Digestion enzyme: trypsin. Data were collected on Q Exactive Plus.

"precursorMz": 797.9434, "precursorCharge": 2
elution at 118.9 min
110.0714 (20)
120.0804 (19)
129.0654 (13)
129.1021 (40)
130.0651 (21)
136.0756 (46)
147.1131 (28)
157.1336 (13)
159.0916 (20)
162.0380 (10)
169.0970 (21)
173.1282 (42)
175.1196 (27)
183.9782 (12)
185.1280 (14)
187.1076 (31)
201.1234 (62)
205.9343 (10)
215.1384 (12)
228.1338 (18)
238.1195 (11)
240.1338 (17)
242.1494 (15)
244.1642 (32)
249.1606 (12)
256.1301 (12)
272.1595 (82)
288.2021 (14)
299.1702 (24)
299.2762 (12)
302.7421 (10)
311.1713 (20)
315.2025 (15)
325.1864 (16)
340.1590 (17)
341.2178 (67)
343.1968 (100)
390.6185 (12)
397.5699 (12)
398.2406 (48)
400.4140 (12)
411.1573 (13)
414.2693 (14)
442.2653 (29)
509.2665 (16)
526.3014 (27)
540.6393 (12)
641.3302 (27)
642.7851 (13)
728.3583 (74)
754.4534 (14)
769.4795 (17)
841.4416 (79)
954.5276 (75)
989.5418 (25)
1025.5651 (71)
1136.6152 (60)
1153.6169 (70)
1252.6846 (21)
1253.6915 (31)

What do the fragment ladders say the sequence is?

From precursor m/z 797.9434 and charge 2+, the neutral mass comes to 1593.872 Da.

We read the y series from the C-terminus, starting from water plus a proton (19.018):
y1 147.1131: +128.0953 = K
y2 244.1642: +97.0511 = P
y3 341.2178: +97.0536 = P
y4 398.2406: +57.0228 = G
y5 526.3014: +128.0608 = Q
y6 641.3302: +115.0288 = tentatively D
y7 728.3583: +87.0281 = S
y8 841.4416: +113.0833 = L/I
y9 954.5276: +113.0860 = L/I
y10 1025.5651: +71.0375 = A
y11 1153.6169: +128.0518 = Q
y12 1252.6846: +99.0677 = V
From the end of the y ladder to the whole peptide (MH+): 342.19 = a mass that would fit R + W

Reading the b ions from the N-terminus, with a proton (1.007) as the start:
b2 201.1234: +200.1161 = a mass that would fit L/I + S, or T + V
b3 272.1595: +71.0361 = A
b4 343.1968: +71.0373 = A
b5 442.2653: +99.0685 = V
b 754.4534: +312.1881 = tentatively R + R

Reading, N- to C-terminus: [gap 200.1161]AAVQALLS[gap 115.0288]QGPPK (unresolved stretches are given as masses). Leu and Ile weigh the same, so both are written L.

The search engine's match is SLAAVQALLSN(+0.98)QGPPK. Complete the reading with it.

Gap 200.1161 -> SL (200.116)
Gap 115.0288 -> N(+0.98) (115.027)
Whole peptide: calculated 1593.873 Da, measured 1593.872.

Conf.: 98%
Peak labels: y1 at 147.1131; y2 at 244.1642; y3 at 341.2178; y4 at 398.2406; y5 at 526.3014; y6 at 641.3302; y7 at 728.3583; y8 at 841.4416; y9 at 954.5276; y10 at 1025.5651; y11 at 1153.6169; y12 at 1252.6846; b2 at 201.1234; b3 at 272.1595; b4 at 343.1968; b5 at 442.2653; b8 at 754.4534; y1-H2O at 129.1021; y5-NH3 at 509.2665; b4-H2O at 325.1864; a2 at 173.1282; a4 at 315.2025; a5 at 414.2693; int. LA-CO at 157.1336; int. LA at 185.1280; int. VQ at 228.1338; int. AAV at 242.1494; int. AVQ at 299.1702; y12+i at 1253.6915